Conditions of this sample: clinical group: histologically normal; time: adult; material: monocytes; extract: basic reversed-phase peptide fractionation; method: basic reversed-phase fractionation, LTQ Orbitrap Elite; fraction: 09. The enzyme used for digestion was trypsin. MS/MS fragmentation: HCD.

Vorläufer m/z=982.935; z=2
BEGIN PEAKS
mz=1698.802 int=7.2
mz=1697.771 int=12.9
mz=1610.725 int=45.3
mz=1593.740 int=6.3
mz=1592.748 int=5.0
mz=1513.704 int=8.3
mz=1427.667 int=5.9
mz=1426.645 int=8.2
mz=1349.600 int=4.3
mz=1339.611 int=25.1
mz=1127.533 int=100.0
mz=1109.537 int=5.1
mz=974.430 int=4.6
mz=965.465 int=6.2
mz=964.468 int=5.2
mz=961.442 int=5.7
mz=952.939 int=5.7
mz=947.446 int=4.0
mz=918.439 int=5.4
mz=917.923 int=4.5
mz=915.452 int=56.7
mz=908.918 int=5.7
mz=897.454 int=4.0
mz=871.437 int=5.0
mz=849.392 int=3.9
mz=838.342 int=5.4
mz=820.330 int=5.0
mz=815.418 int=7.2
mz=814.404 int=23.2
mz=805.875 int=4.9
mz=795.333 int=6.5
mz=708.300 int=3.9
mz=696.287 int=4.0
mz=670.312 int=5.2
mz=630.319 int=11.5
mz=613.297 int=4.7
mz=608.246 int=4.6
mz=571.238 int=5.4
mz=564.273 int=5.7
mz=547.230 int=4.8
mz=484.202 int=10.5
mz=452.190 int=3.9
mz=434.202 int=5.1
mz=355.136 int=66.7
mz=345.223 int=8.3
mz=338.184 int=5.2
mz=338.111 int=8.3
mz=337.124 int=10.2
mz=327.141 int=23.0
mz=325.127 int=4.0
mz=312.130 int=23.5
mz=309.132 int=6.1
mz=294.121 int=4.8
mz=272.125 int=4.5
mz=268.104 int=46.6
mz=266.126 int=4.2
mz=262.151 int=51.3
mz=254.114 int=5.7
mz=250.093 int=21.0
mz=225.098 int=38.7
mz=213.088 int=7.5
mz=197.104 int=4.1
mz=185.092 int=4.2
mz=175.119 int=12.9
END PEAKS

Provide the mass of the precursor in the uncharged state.
The value is 1963.855 Da, the product of (m/z − 1.00728) and 2.

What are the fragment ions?
1127.533  y11
355.136  b3
915.452  y9
262.151  y2
268.104  b2
1610.725  y16
225.098  int HS
1339.611  y13
814.404  y8
327.141  a3
250.093  b2-H2O
175.119  y1
1697.771  y17
630.319  y6
484.202  int PSSPD
337.124  b3-H2O
1426.645  y14
213.088  int PD
908.918  y18-H2O^2
564.273  y11^2
254.114  int SPS-H2O
838.342  b8
670.312  y13^2
434.202  y4
1109.537  y11-H2O
820.330  b8-H2O
805.875  y16^2
613.297  y6-NH3
608.246  b6-H2O
974.430  prec-NH3^2
272.125  int SPS
917.923  y18^2
185.092  int SP
197.104  int HS-CO
897.454  y9-H2O
452.190  b4
849.392  y17^2

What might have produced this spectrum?
[+43.0058]-SHSPSSPDPDTPSPVGDSR - confident, 99%

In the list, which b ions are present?
b2, b3, b4 and b8.

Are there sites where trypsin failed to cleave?
No missed cleavages.